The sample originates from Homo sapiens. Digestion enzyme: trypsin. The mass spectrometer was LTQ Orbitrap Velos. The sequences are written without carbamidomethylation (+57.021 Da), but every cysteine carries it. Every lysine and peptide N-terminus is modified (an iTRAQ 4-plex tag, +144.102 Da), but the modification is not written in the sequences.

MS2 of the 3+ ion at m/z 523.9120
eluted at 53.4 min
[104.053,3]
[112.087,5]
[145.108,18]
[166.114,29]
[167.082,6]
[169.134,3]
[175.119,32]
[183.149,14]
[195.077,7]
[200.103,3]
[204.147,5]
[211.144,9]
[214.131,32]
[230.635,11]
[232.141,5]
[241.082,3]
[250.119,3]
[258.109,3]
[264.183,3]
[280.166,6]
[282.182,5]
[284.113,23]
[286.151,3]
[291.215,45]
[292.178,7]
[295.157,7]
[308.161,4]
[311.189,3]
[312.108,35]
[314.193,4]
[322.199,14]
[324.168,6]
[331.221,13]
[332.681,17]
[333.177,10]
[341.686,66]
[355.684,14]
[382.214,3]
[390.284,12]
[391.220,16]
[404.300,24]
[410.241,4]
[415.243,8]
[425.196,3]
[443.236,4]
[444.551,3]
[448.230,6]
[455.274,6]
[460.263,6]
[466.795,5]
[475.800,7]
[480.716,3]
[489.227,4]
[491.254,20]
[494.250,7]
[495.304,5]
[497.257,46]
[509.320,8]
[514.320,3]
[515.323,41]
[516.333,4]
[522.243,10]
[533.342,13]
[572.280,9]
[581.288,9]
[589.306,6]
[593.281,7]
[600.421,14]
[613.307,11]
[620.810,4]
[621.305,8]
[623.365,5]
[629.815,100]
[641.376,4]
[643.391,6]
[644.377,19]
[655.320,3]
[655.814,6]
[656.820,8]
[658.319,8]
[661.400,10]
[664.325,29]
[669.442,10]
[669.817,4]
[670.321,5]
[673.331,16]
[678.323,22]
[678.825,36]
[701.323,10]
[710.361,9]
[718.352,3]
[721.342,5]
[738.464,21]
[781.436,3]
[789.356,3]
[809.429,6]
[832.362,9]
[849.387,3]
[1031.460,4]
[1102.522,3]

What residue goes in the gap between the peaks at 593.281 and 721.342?
Peak-to-peak difference 128.061; matches glutamine (Q), residue mass 128.059.

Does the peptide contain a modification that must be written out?
Yes, it is modified: phosphorylation on S1.

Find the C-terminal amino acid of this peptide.
The residue is arginine (R).

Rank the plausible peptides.
1. S[Phospho]PLAQMEEERR 99%

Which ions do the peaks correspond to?
y(10)^2 629.815
b(1) 312.108
y(1) 175.119
y(2)^2 166.114
a(1) 284.113
precursor-H3PO4^3 491.254
tag ion 145.108
y(2) 331.221
y(3)^2 230.635
y(5)-NH3 701.323
b(3) 522.243
y(6)-NH3 832.362
y(9)^2 581.288
y(4)-NH3 572.280
y(10)-NH3^2 621.305
y(4)^2 295.157
b(4) 593.281
a(3) 494.250
y(4) 589.306
y(3) 460.263
PLA internal 282.182
PLAQME internal 670.321
b(5) 721.342
imm. R-NH3 112.087
b(5)-H3PO4 623.365
b(4)-H3PO4 495.304
y(10)-H2O^2 620.810
PLAQ internal 410.241
y(3)-NH3 443.236
y(7)^2 489.227
y(8)-NH3 1031.460
y(2)-NH3 314.193
y(5) 718.352
y(6) 849.387
y(7)-NH3^2 480.716
y(4)-H2O^2 286.151
imm. M 104.053
y(6)^2 425.196

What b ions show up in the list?
b1, b3, b4 and b5.

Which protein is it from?
Septin-7 (SEPTIN7, Q16181), residues 334 to 344.